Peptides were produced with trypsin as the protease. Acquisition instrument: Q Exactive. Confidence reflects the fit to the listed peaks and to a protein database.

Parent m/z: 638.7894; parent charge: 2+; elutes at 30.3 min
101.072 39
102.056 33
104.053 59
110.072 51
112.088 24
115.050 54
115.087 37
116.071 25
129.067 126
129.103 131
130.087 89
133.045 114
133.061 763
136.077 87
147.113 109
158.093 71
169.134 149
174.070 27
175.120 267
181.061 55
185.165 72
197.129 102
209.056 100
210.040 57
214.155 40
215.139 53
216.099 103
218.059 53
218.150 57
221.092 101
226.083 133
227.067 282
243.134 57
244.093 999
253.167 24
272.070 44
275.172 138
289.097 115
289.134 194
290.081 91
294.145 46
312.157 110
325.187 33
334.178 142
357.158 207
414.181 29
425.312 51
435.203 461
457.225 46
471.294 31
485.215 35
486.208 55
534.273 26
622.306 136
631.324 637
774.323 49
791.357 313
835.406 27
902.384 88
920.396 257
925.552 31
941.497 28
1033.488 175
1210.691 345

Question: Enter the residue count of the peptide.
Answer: Residue count: 11.

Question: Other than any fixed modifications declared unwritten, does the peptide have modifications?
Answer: Yes. Reportable: carbamidomethylation on C5 and carbamidomethylation on C8.

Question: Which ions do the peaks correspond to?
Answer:
147.113  y1 +K
218.150  y2 +A
275.172  y3 +G
435.203  y4 +C[+57.0215]
534.273  y5 +V
631.324  y6 +P
791.357  y7 +C[+57.0215]
920.396  y8 +E
1033.488  y9 +I
244.093  b2 +DQ
129.103  y1-H2O
130.087  y1-NH3
774.323  y7-NH3
902.384  y8-H2O
226.083  b2-H2O
227.067  b2-NH3
216.099  a2
129.067  int. GA
169.134  int. PV-CO
197.129  int. PV
215.139  int. IE-CO
218.059  int. C[+57.0215]G
243.134  int. IE
272.070  int. EC[+57.0215]-H2O
289.097  int. C[+57.0215]GA
290.081  int. EC[+57.0215]
357.158  int. C[+57.0215]PV
414.181  int. PVC[+57.0215]G
485.215  int. PVC[+57.0215]GA
101.072  immonium Q
102.056  immonium E
133.045  immonium C(cam)

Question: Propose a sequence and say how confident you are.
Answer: DQIEC[+57.0215]PVC[+57.0215]GAK
How sure: very strong, 99%

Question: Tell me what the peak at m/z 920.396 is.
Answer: The peak at m/z 920.396 comes from y8, that is, the last 8 residues (ECPVCGAK), charge 1+.

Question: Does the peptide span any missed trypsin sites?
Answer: No site was missed.

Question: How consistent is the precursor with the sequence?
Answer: The theoretical value, m/z 638.7867, yields a relative error of +4.3 ppm.